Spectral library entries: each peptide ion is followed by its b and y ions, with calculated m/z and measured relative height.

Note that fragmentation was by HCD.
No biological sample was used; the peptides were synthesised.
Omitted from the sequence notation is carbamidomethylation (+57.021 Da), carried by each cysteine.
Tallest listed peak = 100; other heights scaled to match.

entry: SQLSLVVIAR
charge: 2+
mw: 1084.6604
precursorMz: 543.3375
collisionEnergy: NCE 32
mz_array: [175.119,216.098,246.156,329.182,359.240,416.214,458.309,557.377,670.461,757.493,870.577]
intensity_array: [8,90,5,11,7,4,23,38,29,91,100]
ann: ["y1","b2","y2","b3","y3","b4","y4","y5","y6","y7","y8"]

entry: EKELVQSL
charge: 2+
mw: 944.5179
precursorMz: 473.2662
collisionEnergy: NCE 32
mz_array: [132.102,219.134,258.145,347.193,387.187,500.271,599.340,727.398,814.430]
intensity_array: [74,100,16,8,15,13,11,7,3]
ann: ["y1","y2","b2","y3","b3","b4","b5","b6","b7"]

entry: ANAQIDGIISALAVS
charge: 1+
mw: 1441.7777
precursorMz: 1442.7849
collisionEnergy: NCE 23
mz_array: [498.267,660.393,783.400,896.484,983.516,1054.553,1167.637,1238.674,1337.742]
intensity_array: [3,5,32,37,17,34,67,81,100]
ann: ["b5","y7","b8","b9","b10","b11","b12","b13","b14"]

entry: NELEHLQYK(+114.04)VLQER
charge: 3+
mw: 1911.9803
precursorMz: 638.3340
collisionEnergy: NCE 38
mz_array: [175.119,244.093,304.162,357.177,432.220,443.759,486.219,545.304,623.278,644.373,714.391,736.362,778.913,835.455,864.421,886.510,899.976,1027.484,1049.574,1177.632,1290.716,1427.775]
intensity_array: [26,22,12,7,37,2,3,99,14,100,10,13,2,4,12,25,1,8,25,27,17,2]
ann: ["y1","b2","y2","b3","y3","y6++","b4","y4","b5","y5","y10++","b6","y11++","y12++","b7","y6","y13++","b8","y7","y8","y9","y10"]

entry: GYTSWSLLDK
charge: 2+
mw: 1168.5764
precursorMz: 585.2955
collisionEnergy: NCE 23
mz_array: [147.113,221.092,262.140,322.140,375.224,381.213,409.172,424.729,475.253,488.308,556.785,575.340,595.251,682.283,761.419,795.367,848.451,908.451,949.499,1023.478]
intensity_array: [6,52,20,31,12,2,4,2,39,10,6,38,4,2,53,2,69,3,100,1]
ann: ["y1","b2","y2","b3","y3","y6++","b4","y7++","y8++","y4","y9++","y5","b5","b6","y6","b7","y7","b8","y8","b9"]

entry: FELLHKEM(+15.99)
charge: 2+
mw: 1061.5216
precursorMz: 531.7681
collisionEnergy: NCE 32
mz_array: [166.053,277.118,280.628,295.096,337.171,390.202,393.713,423.191,458.234,560.250,640.345,673.334,786.418,897.483,915.460]
intensity_array: [9,100,14,5,9,26,28,40,13,80,4,42,45,7,9]
ann: ["y1","b2","y4++","y2","y5++","b3","y6++","y3","y7++","y4","b5","y5","y6","b7","y7"]

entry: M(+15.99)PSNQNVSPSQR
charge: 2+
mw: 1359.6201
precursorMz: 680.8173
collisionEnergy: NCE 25
mz_array: [175.119,245.095,303.178,332.127,390.210,446.170,458.236,487.262,515.257,558.773,574.229,574.294,607.300,673.363,688.272,787.340,787.406,874.372,915.464,1029.507,1116.539,1186.516,1213.592]
intensity_array: [7,21,2,6,4,7,1,65,1,12,8,100,15,18,5,24,18,16,15,18,18,2,5]
ann: ["y1","b2","y2","b3","y3","b4","y8++","y4","y9++","y10++","b5","y5","y11++","y6","b6","b7","y7","b8","y8","y9","y10","b11","y11"]

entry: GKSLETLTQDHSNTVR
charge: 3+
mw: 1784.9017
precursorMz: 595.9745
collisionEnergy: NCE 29
mz_array: [175.119,186.124,273.156,357.188,489.278,529.255,576.310,585.797,636.321,700.842,713.369,757.384,800.900,828.396,956.454,1057.502]
intensity_array: [17,41,7,3,3,14,17,14,28,34,10,31,100,14,14,10]
ann: ["y1","b2","b3","y6++","y4","y9++","y5","y10++","y11++","y12++","y6","y13++","y14++","y7","y8","y9"]

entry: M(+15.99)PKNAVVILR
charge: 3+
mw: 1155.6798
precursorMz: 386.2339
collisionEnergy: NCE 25
mz_array: [175.119,201.147,250.681,279.639,288.203,329.173,401.287,487.233,500.355,505.329,558.270,599.424,657.339,756.407]
intensity_array: [9,2,5,6,18,4,51,3,100,1,39,3,18,3]
ann: ["y1","y3++","y4++","b5++","y2","b6++","y3","b4","y4","y9++","b5","y5","b6","b7"]

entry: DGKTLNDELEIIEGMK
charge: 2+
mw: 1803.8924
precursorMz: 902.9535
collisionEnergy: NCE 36
mz_array: [147.113,278.153,301.151,335.175,402.198,464.217,515.282,577.301,629.325,690.385,744.352,819.428,932.512,1061.555,1115.521,1176.582,1228.606,1290.625,1403.709,1504.756]
intensity_array: [86,27,38,100,93,100,30,91,12,67,11,47,26,27,24,30,11,48,25,10]
ann: ["y1","y2","b3","y3","b4","y4","b5","y5","b6","y6","b7","y7","y8","y9","b10","y10","b11","y11","y12","y13"]

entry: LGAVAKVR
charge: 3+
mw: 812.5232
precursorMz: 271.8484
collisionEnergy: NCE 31
mz_array: [171.113,175.119,201.645,237.163,270.679,274.187,286.698,322.216,350.727,402.282,473.319,572.388]
intensity_array: [11,82,2,8,1,14,11,4,4,30,100,32]
ann: ["b2","y1","y3++","y4++","b6++","y2","y5++","y6++","y7++","y3","y4","y5"]

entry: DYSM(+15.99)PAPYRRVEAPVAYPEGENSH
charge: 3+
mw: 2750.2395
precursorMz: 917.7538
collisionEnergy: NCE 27
mz_array: [156.077,243.109,357.152,543.216,741.346,769.311,776.864,874.925,910.443,932.374,991.975,1105.023,1120.048,1133.533,1198.055,1255.076,1298.592]
intensity_array: [100,43,21,21,14,50,14,14,21,7,71,21,14,7,21,14,36]
ann: ["y1","y2","y3","y5","b12++","y7","b13++","b15++","b16++","y8","b17++","b19++","y20++","b20++","b21++","b22++","b23++"]